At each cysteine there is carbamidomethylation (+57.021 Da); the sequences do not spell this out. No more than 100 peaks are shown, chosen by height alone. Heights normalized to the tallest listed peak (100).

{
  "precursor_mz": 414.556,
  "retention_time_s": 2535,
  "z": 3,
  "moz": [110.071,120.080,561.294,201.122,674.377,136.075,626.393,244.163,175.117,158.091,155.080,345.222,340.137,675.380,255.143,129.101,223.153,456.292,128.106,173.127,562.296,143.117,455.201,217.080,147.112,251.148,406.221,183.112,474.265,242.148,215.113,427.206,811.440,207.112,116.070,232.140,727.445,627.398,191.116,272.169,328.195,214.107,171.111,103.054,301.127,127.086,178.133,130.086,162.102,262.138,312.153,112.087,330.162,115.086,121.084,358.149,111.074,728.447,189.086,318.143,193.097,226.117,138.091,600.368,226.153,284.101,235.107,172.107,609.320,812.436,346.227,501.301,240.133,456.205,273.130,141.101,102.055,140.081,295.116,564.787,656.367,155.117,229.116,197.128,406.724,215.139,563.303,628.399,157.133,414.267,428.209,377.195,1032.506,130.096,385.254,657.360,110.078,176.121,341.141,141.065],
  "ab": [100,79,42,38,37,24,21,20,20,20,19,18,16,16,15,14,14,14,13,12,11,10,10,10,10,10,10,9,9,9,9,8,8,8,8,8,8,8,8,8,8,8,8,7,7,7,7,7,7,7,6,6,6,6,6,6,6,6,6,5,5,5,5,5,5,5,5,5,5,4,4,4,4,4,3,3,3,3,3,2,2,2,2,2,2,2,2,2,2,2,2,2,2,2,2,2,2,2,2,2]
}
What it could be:
#1 LPGYHLSELGR (99%)
Formula: C56H88N16O16; Share of listed intensity explained: 42%; Bond coverage: 8 of 10; Protein: Phosphoglycerate mutase (SCO4470, Q9F2R9); Position in protein: 35-45; Precursor neutral mass: 1240.646 Da; Order taken from the database: P2-Y4
Peak annotations: 102.06 -> E immonium | 110.07 -> H immonium | 111.07 -> H immonium M+1 | 112.09 -> R-NH3 immonium | 136.08 -> Y immonium | 158.09 -> y1-NH3 | 175.12 -> y1 | 176.12 -> y1 M+1 | 215.11 -> y2-NH3 | 232.14 -> y2 | 312.15 -> int(LSE-H2O) | 318.14 -> int(PGY) | 328.20 -> y3-NH3 | 330.16 -> int(LSE) | 345.22 -> y3 | 346.23 -> y3 M+1 | 358.15 -> int(GYH) | 406.22 -> y7(2+) | 406.72 -> y7(2+) M+1 | 455.20 -> int(PGYH) | 456.21 -> int(PGYH) M+1 | 474.27 -> y4 | 561.29 -> y5 | 562.30 -> y5 M+1 | 563.30 -> y5 M+2 | 564.79 -> y10(2+) | 656.37 -> y6-H2O | 674.38 -> y6 | 675.38 -> y6 M+1 | 811.44 -> y7 | 812.44 -> y7 M+1

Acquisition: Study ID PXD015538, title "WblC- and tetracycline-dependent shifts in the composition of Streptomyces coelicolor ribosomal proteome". Species sampled: Streptomyces coelicolor A3(2). Experimental condition: strain: A3(2); material: 70S ribosome fraction; genotype: wblC deletion mutant; treatment: tetracycline; dose: 0.25 µg/ml; time: 2 h. The digestion used trypsin. For these measurements the instrument was Q Exactive and fragmentation was done by HCD.